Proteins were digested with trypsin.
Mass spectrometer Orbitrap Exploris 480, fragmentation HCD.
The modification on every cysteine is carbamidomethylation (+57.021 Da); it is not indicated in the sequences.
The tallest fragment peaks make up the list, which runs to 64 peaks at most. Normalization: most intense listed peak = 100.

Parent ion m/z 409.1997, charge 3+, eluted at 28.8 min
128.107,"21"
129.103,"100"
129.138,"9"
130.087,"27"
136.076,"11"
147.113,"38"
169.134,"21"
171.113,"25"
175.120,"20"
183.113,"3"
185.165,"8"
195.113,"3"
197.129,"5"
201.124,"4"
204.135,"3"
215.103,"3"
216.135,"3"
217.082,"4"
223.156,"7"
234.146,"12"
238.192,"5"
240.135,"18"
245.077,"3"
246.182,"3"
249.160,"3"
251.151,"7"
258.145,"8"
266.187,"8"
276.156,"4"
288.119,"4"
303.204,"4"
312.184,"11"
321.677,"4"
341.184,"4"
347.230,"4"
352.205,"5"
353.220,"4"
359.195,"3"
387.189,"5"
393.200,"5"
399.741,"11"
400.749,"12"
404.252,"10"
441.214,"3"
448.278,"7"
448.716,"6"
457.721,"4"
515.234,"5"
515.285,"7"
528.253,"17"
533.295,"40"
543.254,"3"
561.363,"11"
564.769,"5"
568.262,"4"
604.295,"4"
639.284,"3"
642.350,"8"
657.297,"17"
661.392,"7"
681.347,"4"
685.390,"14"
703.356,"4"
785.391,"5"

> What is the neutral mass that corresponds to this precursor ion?
1224.577 Da, found by subtracting 1.00728 from the m/z and multiplying the difference by 3.

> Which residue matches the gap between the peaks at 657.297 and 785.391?
Taking the difference yields 128.094, in agreement with lysine (K), residue mass 128.095.

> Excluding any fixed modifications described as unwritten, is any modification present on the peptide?
Modifications to report: none.

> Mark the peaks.
175.120 y1
528.253 y4
657.297 y5
785.391 y6
393.200 y6++
457.721 y7++
515.234 y8++
564.769 y9++
197.129 b2
639.284 y5-H2O
448.716 y7-H2O++
169.134 a2

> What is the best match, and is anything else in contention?
PVDEKESEHR
P(correct): 99%

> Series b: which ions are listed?
b2.

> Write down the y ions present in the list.
y1, y4, y5, y6, y7, y8 and y9.

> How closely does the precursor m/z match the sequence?
The calculated m/z is 409.1984, so the error is +3.1 ppm.

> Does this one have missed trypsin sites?
The chain stayed uncut after K5, which makes 1.